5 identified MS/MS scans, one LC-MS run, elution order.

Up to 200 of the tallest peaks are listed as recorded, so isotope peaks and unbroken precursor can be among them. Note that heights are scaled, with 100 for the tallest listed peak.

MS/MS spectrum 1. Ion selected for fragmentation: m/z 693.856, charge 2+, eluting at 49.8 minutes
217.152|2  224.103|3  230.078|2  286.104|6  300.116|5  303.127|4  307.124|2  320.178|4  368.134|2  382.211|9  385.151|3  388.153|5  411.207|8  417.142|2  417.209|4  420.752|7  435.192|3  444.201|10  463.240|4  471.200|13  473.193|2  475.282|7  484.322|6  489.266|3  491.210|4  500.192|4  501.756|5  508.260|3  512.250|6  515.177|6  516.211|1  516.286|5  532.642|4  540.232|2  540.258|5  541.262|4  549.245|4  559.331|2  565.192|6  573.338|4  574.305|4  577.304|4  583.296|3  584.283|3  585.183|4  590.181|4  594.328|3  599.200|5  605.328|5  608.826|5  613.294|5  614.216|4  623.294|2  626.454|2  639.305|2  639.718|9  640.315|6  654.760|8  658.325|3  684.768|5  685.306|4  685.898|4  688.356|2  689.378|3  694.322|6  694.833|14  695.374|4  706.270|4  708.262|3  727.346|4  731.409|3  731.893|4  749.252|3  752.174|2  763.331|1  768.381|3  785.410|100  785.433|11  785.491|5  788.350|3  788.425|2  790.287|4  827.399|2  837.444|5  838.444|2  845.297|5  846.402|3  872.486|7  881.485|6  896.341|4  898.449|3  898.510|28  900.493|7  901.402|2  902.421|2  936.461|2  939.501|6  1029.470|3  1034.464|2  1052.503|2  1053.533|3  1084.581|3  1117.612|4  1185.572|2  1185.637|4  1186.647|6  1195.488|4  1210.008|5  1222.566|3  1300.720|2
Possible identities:
* SNTWIPDNNVVK (99%)
Molecular formula: C61H95N17O20
Monoisotopic mass: 1385.6939 Da
Neutral mass: 1385.697 Da
Order not shown by the fragments: S1-N2, N8-K12
Labelled peaks: 286.10 is b3-NH3; 303.13 is b3; 471.20 is b4-H2O; 512.25 is internal-WIPD; 573.34 is y5; 584.28 is b5-H2O; 688.36 is y6; 768.38 is y7-NH3; 785.41 is y7; 881.49 is y8-NH3; 898.51 is y8; 1084.58 is y9; 1185.64 is y10; 1222.57 is b11-H2O

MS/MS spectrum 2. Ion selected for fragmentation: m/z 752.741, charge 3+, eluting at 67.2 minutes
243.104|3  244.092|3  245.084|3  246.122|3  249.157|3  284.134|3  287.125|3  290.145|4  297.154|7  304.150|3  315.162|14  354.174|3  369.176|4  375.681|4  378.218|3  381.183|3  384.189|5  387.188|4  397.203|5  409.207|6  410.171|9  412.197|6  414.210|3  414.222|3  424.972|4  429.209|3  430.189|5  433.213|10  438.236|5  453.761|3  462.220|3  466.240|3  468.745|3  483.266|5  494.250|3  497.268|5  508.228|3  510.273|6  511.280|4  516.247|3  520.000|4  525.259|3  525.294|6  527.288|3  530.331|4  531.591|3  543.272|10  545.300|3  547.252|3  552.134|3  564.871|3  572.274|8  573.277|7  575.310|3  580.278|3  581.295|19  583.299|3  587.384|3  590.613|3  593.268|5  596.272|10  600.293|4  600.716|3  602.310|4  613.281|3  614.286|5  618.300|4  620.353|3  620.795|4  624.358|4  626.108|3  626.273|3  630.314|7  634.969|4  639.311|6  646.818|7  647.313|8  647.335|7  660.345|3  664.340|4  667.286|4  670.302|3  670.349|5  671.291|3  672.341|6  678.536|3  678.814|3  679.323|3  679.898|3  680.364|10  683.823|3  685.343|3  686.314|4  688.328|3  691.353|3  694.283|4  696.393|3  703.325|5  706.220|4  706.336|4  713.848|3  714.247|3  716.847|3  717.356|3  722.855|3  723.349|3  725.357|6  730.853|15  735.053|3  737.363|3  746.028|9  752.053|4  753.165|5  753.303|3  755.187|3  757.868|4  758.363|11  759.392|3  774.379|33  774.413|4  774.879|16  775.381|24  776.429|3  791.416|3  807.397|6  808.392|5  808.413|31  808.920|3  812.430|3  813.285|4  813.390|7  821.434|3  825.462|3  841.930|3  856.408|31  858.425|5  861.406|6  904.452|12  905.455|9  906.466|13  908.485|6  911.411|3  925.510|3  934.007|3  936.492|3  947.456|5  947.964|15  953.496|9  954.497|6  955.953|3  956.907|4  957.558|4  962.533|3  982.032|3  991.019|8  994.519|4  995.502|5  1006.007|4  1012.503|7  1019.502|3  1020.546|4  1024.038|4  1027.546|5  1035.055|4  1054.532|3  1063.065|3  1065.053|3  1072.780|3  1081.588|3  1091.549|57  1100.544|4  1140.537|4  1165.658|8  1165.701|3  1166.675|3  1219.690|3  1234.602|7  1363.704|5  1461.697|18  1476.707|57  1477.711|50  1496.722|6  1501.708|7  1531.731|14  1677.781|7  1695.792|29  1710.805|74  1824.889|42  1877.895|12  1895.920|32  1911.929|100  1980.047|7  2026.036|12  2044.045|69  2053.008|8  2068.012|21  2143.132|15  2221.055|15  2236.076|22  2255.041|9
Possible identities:
* IVGGNTVKPGEIPWQVSLM(+15.99)SK (90%)
Molecular formula: C101H166N26O30S
Monoisotopic mass: 2255.1984 Da
Neutral mass: 2255.201 Da
Order not shown by the fragments: G3-N5, T6-I12, P13-W14, S17-L18, M19-K21
Labelled peaks: 381.18 is y3; 453.76 is b10-NH3(2+); 525.26 is b6-NH3; 581.30 is y5; 680.36 is y6; 808.41 is y7; 908.49 is y16(2+); 1063.07 is y20-H2O(2+); 1091.55 is y9; 1165.66 is b12; 1980.05 is y19-CH4SO; 2026.04 is y19-H2O; 2044.05 is y19; 2143.13 is y20

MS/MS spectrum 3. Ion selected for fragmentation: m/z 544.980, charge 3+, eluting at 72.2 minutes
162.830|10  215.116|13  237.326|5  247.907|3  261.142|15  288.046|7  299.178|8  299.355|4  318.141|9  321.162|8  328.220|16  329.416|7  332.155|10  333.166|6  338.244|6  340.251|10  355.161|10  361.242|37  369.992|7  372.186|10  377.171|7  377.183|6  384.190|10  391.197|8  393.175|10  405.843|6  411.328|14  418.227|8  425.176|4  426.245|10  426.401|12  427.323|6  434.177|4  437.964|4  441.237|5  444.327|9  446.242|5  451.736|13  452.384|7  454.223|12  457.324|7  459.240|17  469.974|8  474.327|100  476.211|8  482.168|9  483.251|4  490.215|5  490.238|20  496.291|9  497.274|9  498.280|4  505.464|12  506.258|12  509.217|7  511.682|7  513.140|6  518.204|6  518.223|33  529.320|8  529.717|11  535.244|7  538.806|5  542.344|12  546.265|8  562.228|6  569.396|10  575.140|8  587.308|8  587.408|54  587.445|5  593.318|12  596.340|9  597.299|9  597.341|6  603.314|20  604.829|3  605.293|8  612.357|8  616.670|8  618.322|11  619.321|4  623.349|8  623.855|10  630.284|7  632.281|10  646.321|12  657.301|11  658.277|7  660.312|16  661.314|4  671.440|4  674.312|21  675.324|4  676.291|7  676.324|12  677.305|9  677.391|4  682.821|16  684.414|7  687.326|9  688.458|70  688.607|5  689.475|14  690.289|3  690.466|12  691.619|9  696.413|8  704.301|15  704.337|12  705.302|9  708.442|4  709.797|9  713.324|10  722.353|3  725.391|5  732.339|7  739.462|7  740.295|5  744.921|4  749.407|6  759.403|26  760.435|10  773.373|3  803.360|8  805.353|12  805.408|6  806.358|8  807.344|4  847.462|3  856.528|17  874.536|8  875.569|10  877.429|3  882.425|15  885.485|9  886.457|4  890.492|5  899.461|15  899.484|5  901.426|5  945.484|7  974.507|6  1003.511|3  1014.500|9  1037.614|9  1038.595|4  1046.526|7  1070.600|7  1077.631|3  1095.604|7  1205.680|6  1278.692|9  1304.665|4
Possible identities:
* LKPAEGYWTIILTK (99%)
Molecular formula: C79H125N17O20
Monoisotopic mass: 1631.9287 Da
Neutral mass: 1631.918 Da
Order not shown by the fragments: K2-G6, L12-K14
Labelled peaks: 328.22 is internal-TII; 355.16 is internal-PAEG; 361.24 is y3; 474.33 is y4; 518.22 is internal-PAEGY; 538.81 is y9-H2O(2+); 569.40 is y5-H2O; 587.41 is y5; 596.34 is b6; 597.34 is b6 isotope; 671.44 is y6-NH3; 688.46 is y6; 704.30 is internal-PAEGYW; 705.30 is internal-PAEGYW isotope; 759.40 is b7; 760.44 is y13(2+); 856.53 is y7-H2O; 874.54 is y7; 945.48 is b8; 1037.61 is y8; 1046.53 is b9

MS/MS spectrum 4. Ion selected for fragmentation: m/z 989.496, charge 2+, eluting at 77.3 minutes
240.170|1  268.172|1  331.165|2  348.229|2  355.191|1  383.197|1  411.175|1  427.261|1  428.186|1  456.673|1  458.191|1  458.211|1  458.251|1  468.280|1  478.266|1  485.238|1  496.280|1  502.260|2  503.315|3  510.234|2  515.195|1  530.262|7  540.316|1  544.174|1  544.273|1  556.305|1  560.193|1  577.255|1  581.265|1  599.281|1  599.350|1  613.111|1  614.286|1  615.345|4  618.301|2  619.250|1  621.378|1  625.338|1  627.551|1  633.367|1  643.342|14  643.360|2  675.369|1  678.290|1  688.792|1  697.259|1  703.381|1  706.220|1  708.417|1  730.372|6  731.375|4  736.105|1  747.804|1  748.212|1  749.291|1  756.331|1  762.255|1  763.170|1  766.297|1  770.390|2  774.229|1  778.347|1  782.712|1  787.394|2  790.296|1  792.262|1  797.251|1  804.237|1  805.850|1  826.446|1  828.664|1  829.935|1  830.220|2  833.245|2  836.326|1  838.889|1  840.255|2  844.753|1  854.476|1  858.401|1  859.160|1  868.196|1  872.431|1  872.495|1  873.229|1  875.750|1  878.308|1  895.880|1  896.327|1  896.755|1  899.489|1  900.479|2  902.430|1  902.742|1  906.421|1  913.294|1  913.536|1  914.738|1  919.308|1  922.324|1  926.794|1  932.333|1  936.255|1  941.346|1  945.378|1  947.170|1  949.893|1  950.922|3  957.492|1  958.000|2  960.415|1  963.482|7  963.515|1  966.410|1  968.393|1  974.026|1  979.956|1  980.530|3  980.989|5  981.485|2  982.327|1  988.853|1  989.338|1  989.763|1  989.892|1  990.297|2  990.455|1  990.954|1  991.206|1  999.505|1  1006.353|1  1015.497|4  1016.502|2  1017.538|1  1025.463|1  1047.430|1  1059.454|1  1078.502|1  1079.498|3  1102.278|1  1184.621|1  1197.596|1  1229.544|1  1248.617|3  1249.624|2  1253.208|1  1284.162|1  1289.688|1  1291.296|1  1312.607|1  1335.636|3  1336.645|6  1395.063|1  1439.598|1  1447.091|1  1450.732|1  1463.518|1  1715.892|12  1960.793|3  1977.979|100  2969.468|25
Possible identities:
* FDGPIISGLDPSM(+15.99)EGVSLK (99%)
Molecular formula: C87H140N20O30S
Monoisotopic mass: 1976.9765 Da
Neutral mass: 1976.977 Da
Order not shown by the fragments: F1-D2, P4-I5, P11-E14, G15-K19
Labelled peaks: 468.28 is internal-PIISG; 502.26 is a5; 503.32 is y5; 530.26 is b5; 615.35 is y6-NH3; 625.34 is b6-H2O; 643.34 is b6; 730.37 is b7; 731.38 is b7 isotope; 787.39 is b8; 829.94 is y16(2+); 900.48 is b9; 957.49 is parent-CH4SO(2+); 958.00 is parent-CH4SO(2+) isotope; 963.48 is y9; 980.99 is parent-NH3(2+); 981.49 is parent-NH3(2+) isotope; 1015.50 is b10; 1016.50 is b10 isotope; 1078.50 is y10; 1248.62 is y12; 1249.62 is y12 isotope; 1335.64 is y13; 1715.89 is y17; 1977.98 is parent

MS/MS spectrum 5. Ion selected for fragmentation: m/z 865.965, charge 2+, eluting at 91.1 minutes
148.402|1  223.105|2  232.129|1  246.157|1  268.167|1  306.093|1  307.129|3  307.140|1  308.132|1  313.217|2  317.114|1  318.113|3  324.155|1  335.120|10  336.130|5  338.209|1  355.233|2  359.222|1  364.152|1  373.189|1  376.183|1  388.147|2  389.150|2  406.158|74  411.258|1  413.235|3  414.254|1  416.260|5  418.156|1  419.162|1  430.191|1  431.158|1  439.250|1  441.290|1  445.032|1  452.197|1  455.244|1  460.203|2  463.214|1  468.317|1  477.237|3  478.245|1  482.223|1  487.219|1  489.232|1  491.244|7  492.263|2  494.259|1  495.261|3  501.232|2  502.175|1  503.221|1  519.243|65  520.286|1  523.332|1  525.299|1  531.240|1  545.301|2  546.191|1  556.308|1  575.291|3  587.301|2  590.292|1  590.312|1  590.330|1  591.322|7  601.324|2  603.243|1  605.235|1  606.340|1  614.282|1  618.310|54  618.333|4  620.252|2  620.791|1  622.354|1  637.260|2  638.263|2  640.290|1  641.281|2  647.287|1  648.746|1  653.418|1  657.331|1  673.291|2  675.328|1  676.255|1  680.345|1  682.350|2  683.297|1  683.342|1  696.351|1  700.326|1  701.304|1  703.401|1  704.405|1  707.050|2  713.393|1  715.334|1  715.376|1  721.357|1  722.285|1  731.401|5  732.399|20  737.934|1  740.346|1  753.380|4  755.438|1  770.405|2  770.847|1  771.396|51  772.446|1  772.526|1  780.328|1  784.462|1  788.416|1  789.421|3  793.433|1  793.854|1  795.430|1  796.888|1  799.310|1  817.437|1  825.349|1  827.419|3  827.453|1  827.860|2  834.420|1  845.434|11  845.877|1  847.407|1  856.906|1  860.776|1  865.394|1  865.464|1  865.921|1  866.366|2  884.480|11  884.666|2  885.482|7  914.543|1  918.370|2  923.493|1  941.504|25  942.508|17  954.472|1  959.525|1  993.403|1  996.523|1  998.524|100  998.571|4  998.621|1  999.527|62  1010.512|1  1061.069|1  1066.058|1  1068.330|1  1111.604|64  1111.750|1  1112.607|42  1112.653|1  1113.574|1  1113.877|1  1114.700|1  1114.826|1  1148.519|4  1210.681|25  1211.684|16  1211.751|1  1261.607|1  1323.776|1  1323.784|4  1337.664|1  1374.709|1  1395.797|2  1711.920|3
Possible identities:
* YEALLLSGLPEEGLAR (99%)
Molecular formula: C78H127N19O25
Monoisotopic mass: 1729.9251 Da
Neutral mass: 1729.915 Da
Order not shown by the fragments: Y1-A3, P10-E11, G13-L14, A15-R16
Labelled peaks: 246.16 is y2; 364.15 is b3; 416.26 is y4; 477.24 is b4; 545.30 is y5; 590.31 is b5; 703.40 is b6; 704.41 is b6 isotope; 753.38 is y7-H2O; 771.40 is y7; 884.48 is y8; 885.48 is y8 isotope; 923.49 is y9-H2O; 941.50 is y9; 942.51 is y9 isotope; 1010.51 is y10-H2O
Likely also present: LQIILAALDESDNWK, charge 2, m/z 864.96; its peaks: 355.23 is b3; 468.32 is b4; 1148.52 is y10; 1261.61 is y11

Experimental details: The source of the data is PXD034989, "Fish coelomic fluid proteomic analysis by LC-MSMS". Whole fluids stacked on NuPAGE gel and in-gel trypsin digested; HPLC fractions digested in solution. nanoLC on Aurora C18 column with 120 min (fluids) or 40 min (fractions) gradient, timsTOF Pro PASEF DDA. Peptides were produced with trypsin as the protease. Acquired on timsTOF Pro.